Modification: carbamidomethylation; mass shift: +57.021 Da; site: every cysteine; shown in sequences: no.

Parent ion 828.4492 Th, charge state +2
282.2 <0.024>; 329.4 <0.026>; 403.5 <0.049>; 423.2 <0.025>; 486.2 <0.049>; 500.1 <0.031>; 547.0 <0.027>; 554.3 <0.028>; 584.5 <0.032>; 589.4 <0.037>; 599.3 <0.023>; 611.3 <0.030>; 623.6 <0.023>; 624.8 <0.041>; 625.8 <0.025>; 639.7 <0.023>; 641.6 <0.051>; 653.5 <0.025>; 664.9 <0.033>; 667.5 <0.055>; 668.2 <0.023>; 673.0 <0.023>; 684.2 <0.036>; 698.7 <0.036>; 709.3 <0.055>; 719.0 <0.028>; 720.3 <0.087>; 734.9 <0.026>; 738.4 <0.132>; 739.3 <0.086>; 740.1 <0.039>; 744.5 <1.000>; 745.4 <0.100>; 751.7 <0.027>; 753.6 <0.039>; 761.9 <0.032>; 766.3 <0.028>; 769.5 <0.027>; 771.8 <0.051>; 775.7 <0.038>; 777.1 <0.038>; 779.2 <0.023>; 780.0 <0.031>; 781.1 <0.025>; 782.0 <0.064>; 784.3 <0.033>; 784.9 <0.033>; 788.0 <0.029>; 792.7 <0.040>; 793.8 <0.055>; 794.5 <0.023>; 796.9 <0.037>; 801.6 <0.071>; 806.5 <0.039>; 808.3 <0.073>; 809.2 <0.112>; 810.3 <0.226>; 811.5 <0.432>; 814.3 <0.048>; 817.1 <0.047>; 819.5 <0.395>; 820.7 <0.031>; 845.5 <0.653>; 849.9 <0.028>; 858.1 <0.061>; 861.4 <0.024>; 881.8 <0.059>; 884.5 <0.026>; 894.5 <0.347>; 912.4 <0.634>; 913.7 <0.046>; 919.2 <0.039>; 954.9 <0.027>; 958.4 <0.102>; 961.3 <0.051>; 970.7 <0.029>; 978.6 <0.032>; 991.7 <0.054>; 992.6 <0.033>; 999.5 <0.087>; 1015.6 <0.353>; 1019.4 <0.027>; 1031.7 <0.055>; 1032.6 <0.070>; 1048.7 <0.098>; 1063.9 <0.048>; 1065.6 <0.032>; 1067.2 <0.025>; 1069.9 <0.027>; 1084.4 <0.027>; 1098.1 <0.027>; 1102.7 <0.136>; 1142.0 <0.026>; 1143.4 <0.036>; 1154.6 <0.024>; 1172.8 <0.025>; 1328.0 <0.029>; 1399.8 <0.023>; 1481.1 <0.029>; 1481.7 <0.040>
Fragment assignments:
  403.5 y3
  554.3 b5
  623.6 b6-H2O
  641.6 b6
  698.7 b7
  744.5 y6
  745.4 y6 isotope
  811.5 b8
  819.5 precursor-H2O²⁺
  845.5 y7
  912.4 b9
  958.4 y8
  991.7 b10-H2O
  992.6 b10-H2O isotope
  1015.6 y9
  1102.7 y10
Leading candidate: IVVLESGLTPDEEVR 0.99
Mods: none; Formula: C72H122N18O26; Calculated mass: 1654.8778 Da; Error: +3.7 ppm; Share of listed intensity explained: 51%; Cleavages seen: 6 of 14

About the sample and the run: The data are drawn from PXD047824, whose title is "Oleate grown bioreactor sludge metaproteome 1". Shotgun metaproteomics and 16S rRNA gene sequencing were used to identify pathways and key microorganisms in anaerobic conversion of long-chain fatty acids by bioreactor sludge communities. Communities degrading saturated (stearate) and unsaturated (oleate) fatty acids were compared; this dataset holds gel fractions of the oleate-grown sludge. Recorded for this sample: organism: bioreactor sludge microbial community; material: anaerobic bioreactor sludge; treatment: oleate (C18:1); medium: oleate; extract: SDS-PAGE gel fraction, trypsin digest; method: nanoLC-MS/MS, LTQ-Orbitrap. The proteins were cleaved with trypsin. MS/MS fragmentation: CID. Fragment m/z values are accurate only to about 0.5.